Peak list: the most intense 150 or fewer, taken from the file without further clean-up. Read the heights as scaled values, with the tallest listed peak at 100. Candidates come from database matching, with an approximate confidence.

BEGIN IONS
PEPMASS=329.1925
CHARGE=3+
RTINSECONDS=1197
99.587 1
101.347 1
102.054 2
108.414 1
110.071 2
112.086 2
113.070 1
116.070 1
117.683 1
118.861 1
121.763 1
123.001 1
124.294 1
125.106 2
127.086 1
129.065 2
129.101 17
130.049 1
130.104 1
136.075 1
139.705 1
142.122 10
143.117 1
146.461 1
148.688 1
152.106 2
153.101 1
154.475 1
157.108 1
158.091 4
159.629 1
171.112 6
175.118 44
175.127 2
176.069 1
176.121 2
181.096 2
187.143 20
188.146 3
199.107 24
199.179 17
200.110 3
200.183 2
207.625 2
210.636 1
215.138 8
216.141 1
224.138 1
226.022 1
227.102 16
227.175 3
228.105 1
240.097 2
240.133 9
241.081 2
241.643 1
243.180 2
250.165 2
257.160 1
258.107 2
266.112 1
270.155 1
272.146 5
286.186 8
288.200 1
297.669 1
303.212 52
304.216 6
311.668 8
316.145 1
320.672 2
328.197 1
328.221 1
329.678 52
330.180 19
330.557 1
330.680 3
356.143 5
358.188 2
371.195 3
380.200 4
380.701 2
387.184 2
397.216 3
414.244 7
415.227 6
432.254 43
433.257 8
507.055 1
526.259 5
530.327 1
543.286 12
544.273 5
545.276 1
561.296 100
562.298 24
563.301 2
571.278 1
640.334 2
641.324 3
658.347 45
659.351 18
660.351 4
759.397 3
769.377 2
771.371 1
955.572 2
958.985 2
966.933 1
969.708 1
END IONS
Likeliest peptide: IITPEEKR - almost certain, 99%
Modified residues: none
Chemical formula: C43H76N12O14
Calculated monoisotopic mass: 984.5604 Da
Intensity explained: 73%
Protein match: ATP-dependent zinc metalloprotease FtsH (ftsH, A5FGN4)
Position in protein: 443-450
Annotation:
immonium E: 102.054
immonium R-NH3: 112.086
y1-H2O+: 157.108
y1-NH3+: 158.091
internal TP-CO: 171.112
y1+: 175.118
y1+ isotope: 176.121
internal TP-H2O: 181.096
internal IT-CO: 187.143
internal IT-CO isotope: 188.146
internal TP: 199.107
a2+: 199.179
internal TP isotope: 200.110
a2+ isotope: 200.183
y3-H2O++: 207.625
internal IT: 215.138
internal IT isotope: 216.141
internal PE: 227.102
b2+: 227.175
internal PE isotope: 228.105
y4-H2O++: 272.146
y2-NH3+: 286.186
y2+: 303.212
y2+ isotope: 304.216
y5-H2O++: 320.672
internal PEE: 356.143
y6-H2O++: 371.195
y6++: 380.200
y6++ isotope: 380.701
internal EEK: 387.184
y3-H2O+: 414.244
y3-NH3+: 415.227
y3+: 432.254
y3+ isotope: 433.257
y4-H2O+: 543.286
y4-NH3+: 544.273
y4-NH3+ isotope: 545.276
y4+: 561.296
y4+ isotope: 562.298
y4+ 2nd isotope: 563.301
y5-H2O+: 640.334
y5-NH3+: 641.324
y5+: 658.347
y5+ isotope: 659.351
y5+ 2nd isotope: 660.351
y6+: 759.397

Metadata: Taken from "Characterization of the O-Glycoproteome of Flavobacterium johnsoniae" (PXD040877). The specimen is from Flavobacterium johnsoniae UW101. Recorded for this sample: strain: UW101; material: soluble fraction; extract: SDS-PAGE gel bands, trypsin digest. Digestion: trypsin. The measurements were made on Orbitrap Fusion Lumos.